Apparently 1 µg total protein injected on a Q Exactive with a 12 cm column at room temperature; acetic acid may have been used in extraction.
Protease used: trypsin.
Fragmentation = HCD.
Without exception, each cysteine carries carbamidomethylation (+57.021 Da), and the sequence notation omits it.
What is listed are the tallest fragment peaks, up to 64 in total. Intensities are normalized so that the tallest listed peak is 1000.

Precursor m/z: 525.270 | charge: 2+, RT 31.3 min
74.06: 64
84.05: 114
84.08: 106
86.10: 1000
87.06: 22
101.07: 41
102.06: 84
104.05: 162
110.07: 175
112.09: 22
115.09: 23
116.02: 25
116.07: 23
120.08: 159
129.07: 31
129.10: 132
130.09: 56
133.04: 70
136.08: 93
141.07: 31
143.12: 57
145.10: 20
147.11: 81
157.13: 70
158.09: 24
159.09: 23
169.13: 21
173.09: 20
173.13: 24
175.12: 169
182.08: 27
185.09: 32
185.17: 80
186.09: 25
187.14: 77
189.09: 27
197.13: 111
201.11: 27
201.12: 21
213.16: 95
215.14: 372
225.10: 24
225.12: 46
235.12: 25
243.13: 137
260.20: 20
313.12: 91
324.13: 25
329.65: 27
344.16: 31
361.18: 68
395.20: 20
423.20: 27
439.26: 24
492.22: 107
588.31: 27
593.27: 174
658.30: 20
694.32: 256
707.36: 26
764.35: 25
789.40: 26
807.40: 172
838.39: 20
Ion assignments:
ion	m/z
y1	175.12
y3	361.18
y4	492.22
y5	593.27
y6	694.32
y7	807.40
b2	243.13
y1-NH3	158.09
y3-NH3	344.16
y7-H2O	789.40
y7-H2O 2+	395.20
b2-H2O	225.12
b4-H2O	439.26
a1	102.06
a2	215.14
imm(T)	74.06
imm(E-H2O)	84.05
imm(L/I)	86.10
imm(M)	104.05
imm(R-NH3)	112.09
Likeliest peptide: ELLTTMGER
Confidence: 99%
Modifications: none | Chemical formula: C43H76N12O16S | Monoisotopic mass: 1048.5223 Da | Backbone bonds with an ion: 6 of 8 | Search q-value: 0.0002 | Neutral mass: 1048.525 Da